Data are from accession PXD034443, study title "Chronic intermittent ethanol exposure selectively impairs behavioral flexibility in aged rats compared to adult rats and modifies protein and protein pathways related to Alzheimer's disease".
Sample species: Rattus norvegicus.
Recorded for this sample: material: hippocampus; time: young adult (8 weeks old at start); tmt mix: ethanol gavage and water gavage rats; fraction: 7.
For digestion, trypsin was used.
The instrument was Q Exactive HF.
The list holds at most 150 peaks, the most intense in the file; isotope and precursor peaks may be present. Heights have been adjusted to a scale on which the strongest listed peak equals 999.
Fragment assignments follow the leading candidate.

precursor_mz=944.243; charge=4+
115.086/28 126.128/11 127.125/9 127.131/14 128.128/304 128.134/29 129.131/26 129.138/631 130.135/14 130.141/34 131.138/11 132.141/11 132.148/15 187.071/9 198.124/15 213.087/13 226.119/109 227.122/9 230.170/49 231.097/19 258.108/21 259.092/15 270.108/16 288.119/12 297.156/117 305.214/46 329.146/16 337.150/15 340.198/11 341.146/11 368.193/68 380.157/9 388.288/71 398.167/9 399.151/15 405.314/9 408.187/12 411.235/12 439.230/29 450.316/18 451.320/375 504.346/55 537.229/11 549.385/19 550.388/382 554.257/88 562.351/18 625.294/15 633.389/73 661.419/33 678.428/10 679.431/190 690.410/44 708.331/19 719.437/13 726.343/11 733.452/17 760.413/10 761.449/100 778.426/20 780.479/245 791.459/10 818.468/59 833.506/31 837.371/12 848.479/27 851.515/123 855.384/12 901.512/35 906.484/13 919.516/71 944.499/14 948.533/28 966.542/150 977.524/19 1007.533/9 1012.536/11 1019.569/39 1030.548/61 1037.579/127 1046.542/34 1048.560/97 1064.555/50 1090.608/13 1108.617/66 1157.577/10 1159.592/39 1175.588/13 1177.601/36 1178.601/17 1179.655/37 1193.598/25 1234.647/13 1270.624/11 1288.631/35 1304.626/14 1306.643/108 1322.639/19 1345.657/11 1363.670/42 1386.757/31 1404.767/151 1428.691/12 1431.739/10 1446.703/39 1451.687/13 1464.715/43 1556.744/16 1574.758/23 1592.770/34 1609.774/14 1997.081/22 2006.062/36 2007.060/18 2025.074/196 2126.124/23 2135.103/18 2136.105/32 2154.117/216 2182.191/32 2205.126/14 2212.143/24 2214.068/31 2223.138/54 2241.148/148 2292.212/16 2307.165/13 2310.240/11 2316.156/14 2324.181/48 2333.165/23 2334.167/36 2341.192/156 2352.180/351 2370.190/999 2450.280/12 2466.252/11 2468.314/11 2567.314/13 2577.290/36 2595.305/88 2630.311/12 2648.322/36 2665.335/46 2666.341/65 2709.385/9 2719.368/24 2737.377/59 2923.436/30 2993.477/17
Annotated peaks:
2370.190,b17
129.138,reporter
550.388,y2
451.320,y1
2352.180,b17-H2O
128.128,reporter
780.479,y4
2154.117,b15
2025.074,b14
679.431,y3
1404.767,y11
966.542,y6
2241.148,b16
1037.579,y7
851.515,y5
297.156,int PQA
226.119,int PQ
1306.643,b10
761.449,b5
1048.560,b8
2595.305,b19
554.257,int PQAAAD
633.389,b3
919.516,b7
368.193,int PQAA
1108.617,y8
1030.548,b8-H2O
818.468,b6
2737.377,b21
504.346,b2
2223.138,b16-H2O
305.214,intact tag
690.410,b4
1464.715,b12
1363.670,b11
1446.703,b12-H2O
1159.592,b9-H2O
1019.569,y7-H2O
1179.655,y9
2648.322,b20-H2O
1177.601,b9
2577.290,b19-H2O
1288.631,b10-H2O
901.512,b7-H2O
1592.770,b13
130.141,reporter
661.419,y3-H2O
2136.105,b15-H2O
2182.191,y15
833.506,y5-H2O
1386.757,y11-H2O
2923.436,b23
439.230,int PQAAA
128.134,reporter
948.533,y6-H2O
129.131,reporter
2719.368,b21-H2O
2126.124,a15
1574.758,b13-H2O
1997.081,a14
258.108,int AEG
778.426,int K[TMTpro]ESE
231.097,int TE
562.351,int K[TMTpro]E
733.452,a5
1178.601,b9 iso1
270.108,int GTE-H2O
329.146,int AEGA
198.124,int PQ-CO
259.092,int EE
132.148,reporter
127.131,reporter
130.135,reporter
2567.314,a19
719.437,int GTQK[TMTpro]
213.087,int TE-H2O
1090.608,y8-H2O
288.119,int GTE
132.141,reporter
126.128,reporter
1345.657,b11-H2O
131.138,reporter
2310.240,y16
2468.314,y18
791.459,int TQK[TMTpro]E
187.071,int EG
2709.385,y20-NH3
127.125,reporter
405.314,a1
227.122,int PQ iso1
Suggested sequence: K[TMTpro]AEGAGTEEEGTQK[TMTpro]ESEPQAAADATEVK[TMTpro]
Match probability: 0.99
Elemental formula: C140[13C]21H264N36[15N]6O60 | Theoretical neutral mass: 3772.9425 Da | Explained intensity: 84% | Bond coverage: 25 of 27 | Species: Rattus norvegicus | Neutral mass: 3772.943 Da